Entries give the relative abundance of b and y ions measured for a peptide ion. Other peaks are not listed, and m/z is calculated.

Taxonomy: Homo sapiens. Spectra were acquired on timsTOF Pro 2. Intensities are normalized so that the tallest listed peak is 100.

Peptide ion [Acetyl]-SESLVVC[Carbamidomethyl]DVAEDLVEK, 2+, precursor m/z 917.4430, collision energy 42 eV
  259.092 15 = b(2)
  276.155 29 = y(2)
  346.124 40 = b(3)
  375.224 31 = y(3)
  459.209 48 = b(4)
  488.308 32 = y(4)
  558.277 100 = b(5)
  603.335 31 = y(5)
  657.345 65 = b(6)
  732.377 36 = y(6)
  803.415 48 = y(7)
  817.376 13 = b(7)
  902.483 21 = y(8)
  932.403 20 = b(8)
  1017.510 29 = y(9)
  1031.471 6 = b(9)
  1177.541 11 = y(10)
  1276.609 58 = y(11)
  1375.677 15 = y(12)
  1488.761 24 = y(13)

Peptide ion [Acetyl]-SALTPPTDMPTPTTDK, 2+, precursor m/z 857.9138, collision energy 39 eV
  262.140 11 = y(2)
  314.171 88 = b(3)
  415.219 66 = b(4)
  464.235 43 = y(4)
  561.288 71 = y(5)
  759.388 69 = y(7)
  825.399 58 = b(8)
  1154.540 23 = b(11)
  1203.556 13 = y(11)
  1300.609 100 = y(12)

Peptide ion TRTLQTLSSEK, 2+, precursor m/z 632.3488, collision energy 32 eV
  363.187 13 = y(3)
  450.219 68 = y(4)
  472.288 100 = b(4)
  563.304 68 = y(5)
  600.346 38 = b(5)
  701.394 43 = b(6)
  792.410 33 = y(7)
  814.478 70 = b(7)
  905.494 72 = y(8)
  988.542 30 = b(9)
  1006.542 71 = y(9)
  1117.585 79 = b(10)

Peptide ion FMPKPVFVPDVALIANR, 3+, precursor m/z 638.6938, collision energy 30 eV
  473.283 100 = y(4)
  484.780 100 = y(9)++
  586.367 80 = y(5)
  629.339 27 = b(11)++
  657.382 58 = y(12)++
  657.404 27 = y(6)
  664.857 53 = b(12)++
  756.473 54 = y(7)
  847.453 53 = b(7)
  870.481 44 = b(16)++
  946.522 68 = b(8)
  968.552 64 = y(9)
  1214.689 39 = y(11)

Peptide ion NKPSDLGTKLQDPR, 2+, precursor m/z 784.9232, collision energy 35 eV
  272.172 100 = y(2)
  542.257 76 = b(5)
  628.341 48 = y(5)
  756.436 68 = y(6)
  914.505 11 = y(8)
  941.505 17 = b(9)
  1027.589 36 = y(9)
  1229.648 32 = y(11)
  1297.675 40 = b(12)
  1326.701 32 = y(12)